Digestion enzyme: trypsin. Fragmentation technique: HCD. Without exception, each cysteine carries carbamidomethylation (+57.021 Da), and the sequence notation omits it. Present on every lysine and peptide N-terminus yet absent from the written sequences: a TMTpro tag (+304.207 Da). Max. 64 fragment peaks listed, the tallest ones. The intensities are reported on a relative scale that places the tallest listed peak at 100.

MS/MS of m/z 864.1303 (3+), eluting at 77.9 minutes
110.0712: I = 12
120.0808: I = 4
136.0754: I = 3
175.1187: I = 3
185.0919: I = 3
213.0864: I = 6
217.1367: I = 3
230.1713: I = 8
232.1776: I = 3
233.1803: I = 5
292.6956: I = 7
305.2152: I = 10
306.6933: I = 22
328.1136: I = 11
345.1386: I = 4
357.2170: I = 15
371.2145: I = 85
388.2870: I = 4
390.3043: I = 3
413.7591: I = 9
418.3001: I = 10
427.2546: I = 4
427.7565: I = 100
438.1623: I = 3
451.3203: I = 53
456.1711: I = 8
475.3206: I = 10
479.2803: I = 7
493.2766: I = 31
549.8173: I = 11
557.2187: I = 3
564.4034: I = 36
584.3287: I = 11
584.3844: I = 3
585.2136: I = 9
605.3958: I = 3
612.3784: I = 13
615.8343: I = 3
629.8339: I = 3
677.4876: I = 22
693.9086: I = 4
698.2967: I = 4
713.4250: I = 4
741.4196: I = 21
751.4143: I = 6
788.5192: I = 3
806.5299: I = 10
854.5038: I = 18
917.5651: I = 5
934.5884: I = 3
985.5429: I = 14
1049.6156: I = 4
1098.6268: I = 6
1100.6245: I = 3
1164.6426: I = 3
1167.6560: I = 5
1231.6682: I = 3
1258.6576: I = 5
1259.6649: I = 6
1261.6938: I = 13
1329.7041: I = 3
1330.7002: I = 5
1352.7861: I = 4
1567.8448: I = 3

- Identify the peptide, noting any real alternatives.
  LGHELMLCAPDDQELLK
Est. probability: 99%

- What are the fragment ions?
  immonium H (110.0712) | int. PD-CO (185.0919) | int. PD (213.0864) | cleaved tag (305.2152) | b3^2 (306.6933) | int. PDD (328.1136) | b4^2 (371.2145) | a1 (390.3043) | b1 (418.3001) | b5^2 (427.7565) | y1 (451.3203) | int. PDDQ (456.1711) | b2 (475.3206) | b6^2 (493.2766) | b7^2 (549.8173) | y2 (564.4034) | a3 (584.3844) | int. PDDQE (585.2136) | b3 (612.3784) | b8^2 (629.8339) | y3 (677.4876) | int. PDDQEL (698.2967) | a4 (713.4250) | b4 (741.4196) | y4-H2O (788.5192) | y4 (806.5299) | b5 (854.5038) | y5-NH3 (917.5651) | y5 (934.5884) | b6 (985.5429) | y6 (1049.6156) | b7 (1098.6268) | y7 (1164.6426) | b8 (1258.6576) | b8+i (1259.6649) | y8 (1261.6938) | b9 (1329.7041)

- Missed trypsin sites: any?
  Zero.